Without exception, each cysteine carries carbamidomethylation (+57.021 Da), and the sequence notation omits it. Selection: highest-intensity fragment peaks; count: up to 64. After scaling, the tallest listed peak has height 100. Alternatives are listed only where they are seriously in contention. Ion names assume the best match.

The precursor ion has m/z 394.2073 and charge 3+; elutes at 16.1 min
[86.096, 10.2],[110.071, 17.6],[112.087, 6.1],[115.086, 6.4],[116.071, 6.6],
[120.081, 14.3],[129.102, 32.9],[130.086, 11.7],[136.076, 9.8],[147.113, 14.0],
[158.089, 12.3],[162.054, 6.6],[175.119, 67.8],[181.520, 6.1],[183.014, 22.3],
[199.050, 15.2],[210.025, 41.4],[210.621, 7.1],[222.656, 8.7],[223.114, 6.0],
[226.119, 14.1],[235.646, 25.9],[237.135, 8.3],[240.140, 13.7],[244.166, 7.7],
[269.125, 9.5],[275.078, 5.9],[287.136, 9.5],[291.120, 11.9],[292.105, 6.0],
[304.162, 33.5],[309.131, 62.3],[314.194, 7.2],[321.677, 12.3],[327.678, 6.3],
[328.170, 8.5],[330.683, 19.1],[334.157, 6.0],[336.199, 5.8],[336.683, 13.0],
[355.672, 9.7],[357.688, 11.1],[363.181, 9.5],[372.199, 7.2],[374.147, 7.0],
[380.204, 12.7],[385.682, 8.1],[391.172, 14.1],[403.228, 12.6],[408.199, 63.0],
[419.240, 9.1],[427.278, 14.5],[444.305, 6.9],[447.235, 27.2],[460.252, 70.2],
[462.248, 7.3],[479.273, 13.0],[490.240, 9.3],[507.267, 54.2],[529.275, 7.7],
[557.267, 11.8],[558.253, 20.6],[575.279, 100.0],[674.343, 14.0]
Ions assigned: 175.12 y1; 304.16 y2; 403.23 y3; 460.25 y4; 575.28 y5; 674.34 y6; 309.13 b3; 408.20 b4; 507.27 b5; 287.14 y2-17; 557.27 y5-18; 558.25 y5-17; 291.12 b3-18; 292.11 b3-17; 391.17 b4-17; 490.24 b5-17; 380.20 a4; 479.27 a5; 237.14 internal HV; 110.07 imm(H); 112.09 imm(R-17)
Possible identities:
1) NGHVVVN(+0.98)GVER (prob. 99%)
Molecular formula: C49H81N17O17
Calculated monoisotopic mass: 1179.5996 Da
Precursor error: +0.4 ppm
Matched intensity: 55%
Observed mass: 1179.600 Da
Order not fixed by the main ion series: N1-H3

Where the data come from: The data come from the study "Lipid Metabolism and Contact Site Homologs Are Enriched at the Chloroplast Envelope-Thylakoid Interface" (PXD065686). Source organism: Lathyrus oleraceus. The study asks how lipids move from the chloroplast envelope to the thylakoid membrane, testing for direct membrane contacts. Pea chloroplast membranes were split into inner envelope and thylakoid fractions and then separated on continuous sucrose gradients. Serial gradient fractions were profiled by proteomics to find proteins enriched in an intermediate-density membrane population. Conditions of this sample: material: chloroplast membrane fraction; extract: sucrose gradient membrane fraction, in-gel tryptic digest. Protease: trypsin. Instrument for these spectra: Orbitrap Eclipse.